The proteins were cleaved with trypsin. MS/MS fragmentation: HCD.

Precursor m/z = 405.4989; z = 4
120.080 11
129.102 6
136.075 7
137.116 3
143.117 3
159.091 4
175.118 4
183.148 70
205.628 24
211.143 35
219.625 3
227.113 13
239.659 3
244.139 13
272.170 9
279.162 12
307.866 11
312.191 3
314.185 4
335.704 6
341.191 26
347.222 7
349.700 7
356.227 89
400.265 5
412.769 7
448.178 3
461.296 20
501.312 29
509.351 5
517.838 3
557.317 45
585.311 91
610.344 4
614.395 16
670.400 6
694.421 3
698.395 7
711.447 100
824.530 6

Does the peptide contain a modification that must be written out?
The answer is no.

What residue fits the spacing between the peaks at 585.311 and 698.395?
Observed 113.084, residue mass 113.084, matched to leucine or isoleucine (L/I).

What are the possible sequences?
SRPPFLPLPLTKPR (confidence 0.99)

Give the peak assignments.
m/z 711.45: y(6)
m/z 585.31: b(5)
m/z 356.23: y(6) 2+
m/z 183.15: int LP-CO
m/z 557.32: a(5)
m/z 211.14: int LP
m/z 501.31: y(4)
m/z 341.19: b(3)
m/z 461.30: y(8) 2+
m/z 614.40: y(5)
m/z 244.14: b(2)
m/z 227.11: b(2)-NH3
m/z 307.87: y(8) 3+
m/z 120.08: immonium F
m/z 272.17: y(2)
m/z 698.40: b(6)
m/z 349.70: b(6) 2+
m/z 412.77: y(7) 2+
m/z 347.22: y(6)-H2O 2+
m/z 670.40: a(6)
m/z 824.53: y(7)
m/z 400.27: y(3)
m/z 175.12: y(1)
m/z 517.84: y(9) 2+
m/z 219.63: b(4) 2+
m/z 694.42: y(6)-NH3
m/z 312.19: int PLT

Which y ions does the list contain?
y1, y2, y3, y4, y5, y6, y7, y8 and y9.